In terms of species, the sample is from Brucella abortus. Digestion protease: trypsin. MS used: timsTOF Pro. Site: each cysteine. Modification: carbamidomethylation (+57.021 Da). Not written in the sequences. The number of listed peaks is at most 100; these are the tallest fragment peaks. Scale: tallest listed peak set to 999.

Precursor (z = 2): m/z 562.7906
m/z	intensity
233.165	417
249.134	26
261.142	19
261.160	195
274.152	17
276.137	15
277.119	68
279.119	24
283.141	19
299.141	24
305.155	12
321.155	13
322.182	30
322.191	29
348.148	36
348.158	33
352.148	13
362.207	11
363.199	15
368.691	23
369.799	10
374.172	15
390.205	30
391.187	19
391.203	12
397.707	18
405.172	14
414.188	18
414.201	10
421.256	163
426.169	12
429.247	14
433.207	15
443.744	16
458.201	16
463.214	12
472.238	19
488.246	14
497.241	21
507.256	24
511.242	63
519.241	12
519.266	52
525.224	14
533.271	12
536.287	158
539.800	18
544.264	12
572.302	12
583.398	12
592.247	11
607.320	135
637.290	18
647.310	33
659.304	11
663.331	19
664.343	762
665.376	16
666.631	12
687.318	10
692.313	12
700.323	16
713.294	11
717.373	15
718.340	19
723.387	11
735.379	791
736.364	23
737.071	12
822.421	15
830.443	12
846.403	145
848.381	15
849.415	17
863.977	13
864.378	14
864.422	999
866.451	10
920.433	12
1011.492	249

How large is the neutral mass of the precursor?
Neutral mass: 1123.567 Da; formula: (m/z − 1.00728) × 2.

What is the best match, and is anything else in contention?
LFEAGADVFR (confident)

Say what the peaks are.
233.17: a2
261.16: b2
277.12: int FE
322.19: y2
348.16: int FEA
362.21: a3
390.21: b3
421.26: y3
433.21: int ADVF
497.24: y9-H2O 2+
536.29: y4
607.32: y5
647.31: y6-NH3
664.34: y6
717.37: y7-H2O
735.38: y7
846.40: y8-H2O
864.42: y8
1011.49: y9

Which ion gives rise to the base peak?
m/z 864.422 is y8: the last 8 residues (EAGADVFR), charge 1+.

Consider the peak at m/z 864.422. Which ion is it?
It is y8 at m/z 864.422: the last 8 residues (EAGADVFR), charge 1+.